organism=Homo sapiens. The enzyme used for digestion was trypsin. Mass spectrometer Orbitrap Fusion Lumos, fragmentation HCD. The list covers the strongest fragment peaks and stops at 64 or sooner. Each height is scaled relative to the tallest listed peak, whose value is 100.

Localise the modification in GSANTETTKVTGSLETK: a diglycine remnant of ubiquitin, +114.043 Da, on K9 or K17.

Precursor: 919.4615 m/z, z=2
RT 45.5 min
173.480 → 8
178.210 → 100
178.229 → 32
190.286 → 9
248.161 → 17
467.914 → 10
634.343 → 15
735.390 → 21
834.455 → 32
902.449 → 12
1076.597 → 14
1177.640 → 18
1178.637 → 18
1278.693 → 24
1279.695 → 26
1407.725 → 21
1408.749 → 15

The position is K9, as in GSANTETTK[GG]VTGSLETK. The assignment to K9 agrees with y2 at 248.161, y7 at 735.390 and y8 at 834.455, while the assignment to K17 does not.

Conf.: 0.99
Marked peaks: 248.16 -> y2; 634.34 -> y6; 735.39 -> y7; 834.46 -> y8; 1076.60 -> y9; 1177.64 -> y10; 1178.64 -> y10+i; 1278.69 -> y11; 1279.70 -> y11+i; 1407.73 -> y12